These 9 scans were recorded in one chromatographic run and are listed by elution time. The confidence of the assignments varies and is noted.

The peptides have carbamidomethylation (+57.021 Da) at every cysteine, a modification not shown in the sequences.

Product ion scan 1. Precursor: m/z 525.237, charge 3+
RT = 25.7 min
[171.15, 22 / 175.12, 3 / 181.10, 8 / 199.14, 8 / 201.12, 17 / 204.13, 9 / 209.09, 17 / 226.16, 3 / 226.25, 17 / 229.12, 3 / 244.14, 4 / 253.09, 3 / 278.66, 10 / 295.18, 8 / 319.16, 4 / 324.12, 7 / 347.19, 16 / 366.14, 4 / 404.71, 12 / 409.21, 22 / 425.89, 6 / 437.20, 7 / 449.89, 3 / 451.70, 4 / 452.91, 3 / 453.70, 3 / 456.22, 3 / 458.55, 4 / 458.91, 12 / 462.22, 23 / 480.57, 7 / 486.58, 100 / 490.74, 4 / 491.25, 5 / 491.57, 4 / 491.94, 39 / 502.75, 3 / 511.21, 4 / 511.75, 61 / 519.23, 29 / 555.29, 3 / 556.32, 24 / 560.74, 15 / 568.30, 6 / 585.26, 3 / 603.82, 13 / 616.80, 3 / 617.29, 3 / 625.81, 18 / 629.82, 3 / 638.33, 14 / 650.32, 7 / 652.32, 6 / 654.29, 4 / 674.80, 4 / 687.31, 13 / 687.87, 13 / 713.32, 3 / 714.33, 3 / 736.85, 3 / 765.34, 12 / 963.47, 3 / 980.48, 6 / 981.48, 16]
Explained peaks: 175.12 y1, 201.12 internal DI-28, 209.09 b2-17, 229.12 internal DI, 244.14 y2-98, 253.09 internal DH, 278.66 y5-98^2, 324.12 b3-17, 347.19 y6-98^2, 404.71 y7-98^2, 437.20 b4-17, 451.70 b8-18^2, 453.70 y7^2, 462.22 y8-98^2, 511.21 y8^2, 511.75 y9-98^2, 519.23 p-18^3, 556.32 y5-98, 560.74 y9^2, 568.30 y10-98^2, 616.80 b11^2, 617.29 y10^2, 625.81 y11-98^2, 650.32 b6-18, 654.29 y5, 674.80 y11^2, 714.33 y12-18^2, 765.34 b7-18
Ranking:
* QPDIVDDHPSKS[+79.9663]R (80%)
* QPDIVDDHPS[+79.9663]KSR (20%)
Too few site-determining ions to place the modification firmly.

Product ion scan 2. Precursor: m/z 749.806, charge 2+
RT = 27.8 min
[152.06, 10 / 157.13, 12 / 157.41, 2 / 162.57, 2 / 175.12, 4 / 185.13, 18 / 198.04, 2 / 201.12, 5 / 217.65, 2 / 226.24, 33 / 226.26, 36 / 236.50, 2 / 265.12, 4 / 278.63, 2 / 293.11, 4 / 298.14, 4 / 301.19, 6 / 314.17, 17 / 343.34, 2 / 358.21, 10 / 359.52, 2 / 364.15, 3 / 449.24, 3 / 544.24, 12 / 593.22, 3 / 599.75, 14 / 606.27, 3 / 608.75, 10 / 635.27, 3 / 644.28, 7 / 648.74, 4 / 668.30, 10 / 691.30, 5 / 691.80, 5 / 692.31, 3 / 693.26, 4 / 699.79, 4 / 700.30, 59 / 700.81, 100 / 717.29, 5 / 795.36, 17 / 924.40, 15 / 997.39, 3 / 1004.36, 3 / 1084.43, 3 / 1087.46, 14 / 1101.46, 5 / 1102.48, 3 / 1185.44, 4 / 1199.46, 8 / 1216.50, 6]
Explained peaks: 157.13 a2, 185.13 b2, 265.12 internal EY-28, 293.11 internal EY, 301.19 y3, 314.17 b3, 358.21 y4, 364.15 internal AEY, 544.24 y10-98^2, 593.22 y10^2, 606.27 b5, 608.75 y11-98^2, 644.28 y12-98^2, 648.74 y11-18^2, 693.26 y12^2, 700.81 p-98^2, 795.36 y8-98, 924.40 y9-98, 1004.36 y9-18, 1087.46 y10-98, 1185.44 y10, 1216.50 y11-98
Ranking:
* LAEYEAS[+79.9663]CHGPGK (99%)
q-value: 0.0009 | Residues the ladder does not order: Y4-E5, A6-H9, P11-K13

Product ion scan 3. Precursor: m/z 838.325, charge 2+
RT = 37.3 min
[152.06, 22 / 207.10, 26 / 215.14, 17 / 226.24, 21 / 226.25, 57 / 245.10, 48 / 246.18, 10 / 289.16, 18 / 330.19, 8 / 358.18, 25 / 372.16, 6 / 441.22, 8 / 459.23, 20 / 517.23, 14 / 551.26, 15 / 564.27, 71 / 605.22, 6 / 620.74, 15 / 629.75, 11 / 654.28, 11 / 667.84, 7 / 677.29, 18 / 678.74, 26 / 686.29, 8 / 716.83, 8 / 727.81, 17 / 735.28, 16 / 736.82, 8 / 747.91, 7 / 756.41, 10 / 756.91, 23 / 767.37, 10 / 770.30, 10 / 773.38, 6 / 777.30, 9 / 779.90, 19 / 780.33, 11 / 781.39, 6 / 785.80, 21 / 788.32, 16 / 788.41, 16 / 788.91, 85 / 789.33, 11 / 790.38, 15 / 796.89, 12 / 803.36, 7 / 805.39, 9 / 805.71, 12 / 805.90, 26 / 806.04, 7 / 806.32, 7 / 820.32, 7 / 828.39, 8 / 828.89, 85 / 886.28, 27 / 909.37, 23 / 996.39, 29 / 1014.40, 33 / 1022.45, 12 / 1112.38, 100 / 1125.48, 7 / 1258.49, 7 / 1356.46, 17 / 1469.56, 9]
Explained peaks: 207.10 y2, 358.18 internal PM[+15.9949]I, 459.23 internal PM[+15.9949]IT, 517.23 b5, 564.27 y5, 605.22 b11^2, 629.75 b12-98^2, 678.74 b12^2, 686.29 b13-98^2, 735.28 b13^2, 736.82 b14-98^2, 777.30 b14-17^2, 785.80 b14^2, 789.33 p-98^2, 806.32 p-64^2, 886.28 b8, 1014.40 b10-98, 1112.38 b10, 1258.49 b12-98, 1356.46 b12, 1469.56 b13
Ranking:
* KSADDS[+79.9663]SDPEPM[+15.9949]ITS (55%)
* KSADDSS[+79.9663]DPEPM[+15.9949]ITS (40%)
Too few site-determining ions to place the modification firmly.
Source protein: COP9 signalosome complex subunit 5a (CSN5A, Q8LAZ7)

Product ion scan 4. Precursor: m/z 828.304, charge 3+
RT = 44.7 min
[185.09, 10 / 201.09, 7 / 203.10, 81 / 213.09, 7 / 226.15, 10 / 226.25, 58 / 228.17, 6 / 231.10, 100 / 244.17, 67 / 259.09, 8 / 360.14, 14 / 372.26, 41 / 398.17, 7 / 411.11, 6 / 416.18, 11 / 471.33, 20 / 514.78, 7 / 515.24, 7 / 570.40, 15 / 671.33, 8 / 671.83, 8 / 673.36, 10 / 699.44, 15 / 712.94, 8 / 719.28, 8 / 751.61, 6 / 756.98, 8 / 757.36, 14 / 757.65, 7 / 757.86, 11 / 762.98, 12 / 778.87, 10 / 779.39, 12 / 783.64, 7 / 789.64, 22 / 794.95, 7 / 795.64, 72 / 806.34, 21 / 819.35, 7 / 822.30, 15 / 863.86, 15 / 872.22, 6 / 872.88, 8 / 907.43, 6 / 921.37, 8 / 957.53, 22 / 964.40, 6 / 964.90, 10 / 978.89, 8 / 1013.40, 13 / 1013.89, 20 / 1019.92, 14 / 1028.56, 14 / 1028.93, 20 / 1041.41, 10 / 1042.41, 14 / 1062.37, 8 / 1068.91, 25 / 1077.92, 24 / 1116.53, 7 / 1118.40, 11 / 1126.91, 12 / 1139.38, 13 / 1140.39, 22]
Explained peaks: 201.09 internal EA, 203.10 a2, 213.09 b2-18, 226.15 y2-18, 228.17 internal VK, 231.10 b2, 244.17 y2, 259.09 internal EE, 360.14 b3, 372.26 y3, 471.33 y4, 514.78 y9^2, 570.40 y5, 671.33 y12-98^2, 671.83 y12-98^2 13C, 699.44 y6, 751.61 y19^3, 795.64 p-98^3, 806.34 y14^2, 822.30 p-18^3, 863.86 y15^2, 872.22 b7, 921.37 y16^2, 957.53 y8, 978.89 y17^2, 1013.40 y18-98^2, 1013.89 y18-98^2 13C, 1028.56 y9, 1077.92 y19-98^2, 1126.91 y19^2
Ranking:
* TEES[+79.9663]DDDGDDS[+79.9663]EAEEEVVKPK (99%)
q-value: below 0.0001 | Residues the ladder does not order: T1-E2, G8-E12, P20-K21

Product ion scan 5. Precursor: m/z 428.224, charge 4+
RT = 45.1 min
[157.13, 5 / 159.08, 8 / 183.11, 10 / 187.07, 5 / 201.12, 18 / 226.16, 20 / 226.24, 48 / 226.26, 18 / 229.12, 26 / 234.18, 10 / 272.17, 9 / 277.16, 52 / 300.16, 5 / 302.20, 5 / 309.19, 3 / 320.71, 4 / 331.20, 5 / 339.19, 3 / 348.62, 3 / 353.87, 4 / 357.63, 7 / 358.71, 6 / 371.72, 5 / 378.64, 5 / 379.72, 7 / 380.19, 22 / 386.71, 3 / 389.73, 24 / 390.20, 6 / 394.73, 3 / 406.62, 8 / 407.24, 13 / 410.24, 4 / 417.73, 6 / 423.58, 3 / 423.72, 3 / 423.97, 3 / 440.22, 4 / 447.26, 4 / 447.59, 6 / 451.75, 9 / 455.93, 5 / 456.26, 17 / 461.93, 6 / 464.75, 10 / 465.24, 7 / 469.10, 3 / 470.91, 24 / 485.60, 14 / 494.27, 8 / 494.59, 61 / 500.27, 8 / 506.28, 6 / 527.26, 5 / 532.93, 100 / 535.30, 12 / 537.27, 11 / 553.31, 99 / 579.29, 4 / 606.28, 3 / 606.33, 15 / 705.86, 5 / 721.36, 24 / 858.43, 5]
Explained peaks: 159.08 internal DA-28, 187.07 internal DA, 201.12 a2, 226.16 internal PK, 229.12 b2, 272.17 y2, 277.16 b5^2, 300.16 b3, 389.73 y7^2, 410.24 internal KPPS, 417.73 b8-98^2, 423.72 p-18^4, 423.97 p-18^4 13C, 440.22 internal DAPR, 456.26 y4, 470.91 y12^3, 494.59 y13^3, 532.93 y14^3, 535.30 b5-18, 553.31 b5, 579.29 b10^2, 705.86 y12^2
Ranking:
* LDAPRPTT[+79.9663]PKPPSPR (75%)
* LDAPRPT[+79.9663]TPKPPSPR (20%)
Too few site-determining ions to place the modification firmly.

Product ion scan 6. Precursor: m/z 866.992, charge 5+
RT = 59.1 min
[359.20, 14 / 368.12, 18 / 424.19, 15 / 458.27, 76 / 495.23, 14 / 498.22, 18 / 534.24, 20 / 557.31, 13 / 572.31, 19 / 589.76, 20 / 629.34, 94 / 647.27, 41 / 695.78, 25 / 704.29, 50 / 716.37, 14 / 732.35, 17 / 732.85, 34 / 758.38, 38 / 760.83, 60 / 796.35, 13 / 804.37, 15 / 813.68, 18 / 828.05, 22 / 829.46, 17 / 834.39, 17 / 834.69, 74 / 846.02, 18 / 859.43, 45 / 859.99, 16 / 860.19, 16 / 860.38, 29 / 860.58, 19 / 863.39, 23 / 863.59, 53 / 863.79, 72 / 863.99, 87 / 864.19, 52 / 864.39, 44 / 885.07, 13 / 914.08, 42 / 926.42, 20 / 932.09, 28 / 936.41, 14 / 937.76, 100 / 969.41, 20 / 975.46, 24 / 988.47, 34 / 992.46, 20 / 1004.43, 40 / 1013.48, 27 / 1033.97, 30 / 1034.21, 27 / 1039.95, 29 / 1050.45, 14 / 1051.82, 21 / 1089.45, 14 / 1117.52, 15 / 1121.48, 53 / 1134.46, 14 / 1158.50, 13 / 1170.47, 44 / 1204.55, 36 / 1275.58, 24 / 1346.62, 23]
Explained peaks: 368.12 b3, 458.27 y4, 572.31 y5, 589.76 b10^2, 629.34 y6, 647.27 b11^2, 695.78 b12-17^2, 704.29 b12^2, 758.38 y7, 760.83 b13^2, 796.35 b14^2, 859.43 y8, 863.39 p-18^5, 863.59 p-17^5, 863.79 p-17^5 13C, 863.99 p-17^5 13C2, 864.19 p-17^5 13C3, 885.07 y25^3, 914.08 y26^3, 936.41 b8, 937.76 y27^3, 975.46 y28^3, 988.47 y9, 1013.48 y29^3, 1050.45 b9, 1051.82 y30^3, 1204.55 y11, 1275.58 y12, 1346.62 y13
Ranking:
* VTS[+79.9663]PVKDENQDNLASVGQDHGEDKNNLAASEETEGNPSVR (80%)
* VT[+79.9663]SPVKDENQDNLASVGQDHGEDKNNLAASEETEGNPSVR (10%)
Too few site-determining ions to place the modification firmly.

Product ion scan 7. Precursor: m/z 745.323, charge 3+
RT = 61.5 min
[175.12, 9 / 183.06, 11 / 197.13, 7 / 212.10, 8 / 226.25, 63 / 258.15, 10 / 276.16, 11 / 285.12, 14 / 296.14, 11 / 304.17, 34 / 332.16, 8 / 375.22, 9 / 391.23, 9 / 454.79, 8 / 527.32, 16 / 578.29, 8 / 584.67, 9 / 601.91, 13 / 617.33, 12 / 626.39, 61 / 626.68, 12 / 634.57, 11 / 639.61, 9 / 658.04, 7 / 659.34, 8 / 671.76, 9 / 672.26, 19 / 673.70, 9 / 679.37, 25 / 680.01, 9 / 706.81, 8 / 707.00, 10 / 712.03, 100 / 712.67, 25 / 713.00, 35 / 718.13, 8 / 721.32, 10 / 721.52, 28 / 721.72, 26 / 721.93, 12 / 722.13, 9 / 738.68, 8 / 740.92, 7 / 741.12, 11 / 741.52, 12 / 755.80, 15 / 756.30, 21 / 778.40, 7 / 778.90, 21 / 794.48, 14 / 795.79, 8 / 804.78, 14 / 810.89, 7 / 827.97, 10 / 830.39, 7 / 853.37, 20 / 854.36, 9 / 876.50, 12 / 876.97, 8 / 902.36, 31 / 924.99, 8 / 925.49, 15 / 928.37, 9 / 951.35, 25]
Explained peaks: 258.15 y2-18, 276.16 y2, 375.22 y3, 527.32 b5, 626.39 b6, 671.76 y12-98^2, 712.67 p-98^3, 755.80 y14-98^2, 756.30 y14-98^2 13C, 794.48 b8, 795.79 y14-18^2, 804.78 y14^2, 830.39 y8-98, 928.37 y8
Ranking:
* KAEVVVPATES[+79.9663]DGDDS[+79.9663]VVEK (70%)
* KAEVVVPAT[+79.9663]ESDGDDS[+79.9663]VVEK (20%)
* something else (10%)
Too few site-determining ions to place the modification firmly.

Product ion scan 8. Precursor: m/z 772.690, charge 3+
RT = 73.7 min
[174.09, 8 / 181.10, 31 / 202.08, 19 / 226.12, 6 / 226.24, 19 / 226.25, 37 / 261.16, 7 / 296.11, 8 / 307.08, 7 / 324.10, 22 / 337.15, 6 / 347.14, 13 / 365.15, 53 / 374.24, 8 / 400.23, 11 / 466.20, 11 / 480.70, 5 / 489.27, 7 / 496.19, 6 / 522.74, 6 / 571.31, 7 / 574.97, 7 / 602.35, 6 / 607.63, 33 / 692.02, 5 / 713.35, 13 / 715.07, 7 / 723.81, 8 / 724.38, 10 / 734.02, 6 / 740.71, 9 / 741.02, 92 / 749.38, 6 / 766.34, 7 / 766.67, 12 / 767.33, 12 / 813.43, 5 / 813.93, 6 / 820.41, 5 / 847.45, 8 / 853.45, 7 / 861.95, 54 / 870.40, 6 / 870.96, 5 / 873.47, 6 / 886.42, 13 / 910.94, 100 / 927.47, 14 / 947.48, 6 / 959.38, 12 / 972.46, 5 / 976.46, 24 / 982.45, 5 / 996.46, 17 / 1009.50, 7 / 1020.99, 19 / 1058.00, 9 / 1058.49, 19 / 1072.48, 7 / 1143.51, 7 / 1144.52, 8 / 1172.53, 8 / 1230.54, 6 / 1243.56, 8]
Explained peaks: 174.09 a2, 202.08 b2, 337.15 a3, 347.14 b3-18, 365.15 b3, 400.23 y3, 496.19 b4, 813.43 y14-98^2, 813.93 y14-98^2 13C, 861.95 y15-98^2, 910.94 y15^2, 927.47 y16-98^2, 972.46 b9-17, 976.46 y16^2, 1058.00 y17^2, 1058.49 y17^2 13C
Ranking:
* NSYMPPSLVYEQRPSS[+79.9663]PQR (60%)
* NSYMPPSLVYEQRPS[+79.9663]SPQR (25%)
* NSYMPPS[+79.9663]LVYEQRPSSPQR (5%)
Too few site-determining ions to place the modification firmly.

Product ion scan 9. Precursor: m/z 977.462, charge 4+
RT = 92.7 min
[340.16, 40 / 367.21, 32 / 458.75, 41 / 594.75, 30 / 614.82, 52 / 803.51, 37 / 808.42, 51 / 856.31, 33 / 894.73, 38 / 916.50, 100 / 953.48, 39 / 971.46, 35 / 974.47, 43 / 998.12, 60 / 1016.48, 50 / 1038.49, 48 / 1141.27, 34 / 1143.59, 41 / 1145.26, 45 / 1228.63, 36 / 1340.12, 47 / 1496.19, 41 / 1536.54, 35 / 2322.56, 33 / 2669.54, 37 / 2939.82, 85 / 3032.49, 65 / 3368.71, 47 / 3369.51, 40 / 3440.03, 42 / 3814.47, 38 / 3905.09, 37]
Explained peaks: 340.16 internal PNQ, 367.21 b3, 458.75 b8^2, 614.82 b11^2, 808.42 y8, 916.50 b8, 1143.59 y11, 1228.63 b11, 1340.12 y25^2, 1496.19 y28^2
Ranking:
* THKPNQPIPSQPFASSS[+79.9663]PSFHPQADPTHPFASSTAK (30%)
* THKPNQPIPSQPFASS[+79.9663]SPSFHPQADPTHPFASSTAK (10%)
* THKPNQPIPSQPFASSSPS[+79.9663]FHPQADPTHPFASSTAK (10%)
* THKPNQPIPSQPFAS[+79.9663]SSPSFHPQADPTHPFASSTAK (10%)
* something else (40%)
Too few site-determining ions to place the modification firmly.

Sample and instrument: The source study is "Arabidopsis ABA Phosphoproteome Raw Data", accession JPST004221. The specimen is from Arabidopsis thaliana. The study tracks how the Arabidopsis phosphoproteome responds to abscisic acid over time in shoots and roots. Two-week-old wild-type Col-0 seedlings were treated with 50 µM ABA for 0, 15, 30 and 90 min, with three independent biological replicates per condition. Sample details: strain: Col-0; genotype: wild type; material: root; treatment: abscisic acid (ABA); dose: 50 µM; time: 0 min; extract: phosphopeptide enrichment (HAMMOC). Protein digestion was performed with trypsin. These are HCD spectra acquired on Q Exactive.